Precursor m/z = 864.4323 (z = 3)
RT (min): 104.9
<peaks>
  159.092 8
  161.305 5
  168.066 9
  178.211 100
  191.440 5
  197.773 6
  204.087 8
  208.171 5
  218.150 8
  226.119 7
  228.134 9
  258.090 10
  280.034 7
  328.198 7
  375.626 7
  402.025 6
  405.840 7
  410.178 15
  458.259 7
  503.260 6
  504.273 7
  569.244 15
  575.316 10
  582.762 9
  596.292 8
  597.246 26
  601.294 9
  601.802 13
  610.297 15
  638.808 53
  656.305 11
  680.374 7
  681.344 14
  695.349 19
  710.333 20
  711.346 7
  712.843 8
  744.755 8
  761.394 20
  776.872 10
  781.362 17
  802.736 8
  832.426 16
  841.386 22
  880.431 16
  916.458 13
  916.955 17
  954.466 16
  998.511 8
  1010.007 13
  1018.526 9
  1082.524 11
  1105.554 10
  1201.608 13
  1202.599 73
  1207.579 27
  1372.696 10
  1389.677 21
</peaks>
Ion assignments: 1202.599 = y11, 638.808 = b12^2, 597.246 = b5, 1389.677 = b13, 761.394 = y7, 710.333 = b6, 695.349 = b13^2, 781.362 = b7, 832.426 = y8, 880.431 = b8, 569.244 = a5, 610.297 = b11^2, 601.802 = y11^2, 1082.524 = b10, 1372.696 = y13, 575.316 = y6, 1105.554 = y10, 258.090 = internal PC[+57.0215], 601.294 = b11-H2O^2, 218.150 = y2, 159.092 = W immonium, 328.198 = y3-H2O, 504.273 = y5
Candidates, best first:
1. [-17.0265]-QYQGHLAVTTHGLPC[+57.0215]LAWASAQAK | confident
Mods: cyclisation to pyroglutamate on the N-terminus and carbamidomethylation on C15
Elemental formula: C116H175N33O33S
Error: -0.0 ppm
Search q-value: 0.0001
Precursor neutral mass: 2590.275 Da

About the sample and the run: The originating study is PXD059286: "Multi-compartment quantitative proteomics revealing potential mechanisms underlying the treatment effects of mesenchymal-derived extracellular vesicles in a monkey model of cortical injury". Sample origin: Macaca mulatta. Conditions of this sample: material: depleted plasma; health: cortical injury of primary motor cortex; time: 14 days after injury (before second infusion). The protease here was trypsin. Tandem mass spectra were obtained on Orbitrap Fusion Lumos by means of HCD fragmentation.